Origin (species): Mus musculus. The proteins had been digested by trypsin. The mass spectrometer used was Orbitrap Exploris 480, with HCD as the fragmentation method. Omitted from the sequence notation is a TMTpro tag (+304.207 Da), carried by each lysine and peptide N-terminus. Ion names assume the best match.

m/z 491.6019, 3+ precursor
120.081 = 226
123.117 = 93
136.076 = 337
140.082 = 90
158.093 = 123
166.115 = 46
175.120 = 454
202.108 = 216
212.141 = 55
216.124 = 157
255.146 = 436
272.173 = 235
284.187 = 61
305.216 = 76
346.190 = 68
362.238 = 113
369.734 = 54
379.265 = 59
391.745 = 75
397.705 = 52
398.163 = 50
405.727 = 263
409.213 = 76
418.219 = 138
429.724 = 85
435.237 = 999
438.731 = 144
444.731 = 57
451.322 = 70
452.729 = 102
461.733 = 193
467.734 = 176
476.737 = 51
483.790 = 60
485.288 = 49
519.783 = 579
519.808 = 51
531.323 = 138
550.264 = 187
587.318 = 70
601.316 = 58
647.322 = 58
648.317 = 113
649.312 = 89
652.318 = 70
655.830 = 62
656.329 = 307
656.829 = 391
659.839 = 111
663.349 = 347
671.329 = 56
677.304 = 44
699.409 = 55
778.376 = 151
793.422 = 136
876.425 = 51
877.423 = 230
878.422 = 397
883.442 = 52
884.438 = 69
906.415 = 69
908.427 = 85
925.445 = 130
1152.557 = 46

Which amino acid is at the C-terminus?
Arginine, symbol R.

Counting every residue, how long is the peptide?
A total of 9 residues.

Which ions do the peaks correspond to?
175.120 -> y1; 272.173 -> y2; 435.237 -> y3; 550.264 -> y4; 663.349 -> y5; 778.376 -> y6; 925.445 -> y7; 405.727 -> b4++; 519.783 -> b6++; 601.316 -> b7++; 158.093 -> y1-NH3; 255.146 -> y2-NH3; 908.427 -> y7-NH3; 531.323 -> b2-NH3; 793.422 -> b4-NH3; 120.081 -> imm F; 136.076 -> imm Y; 305.216 -> whole tag

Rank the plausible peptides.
{"SRFDLDYPR": 0.99}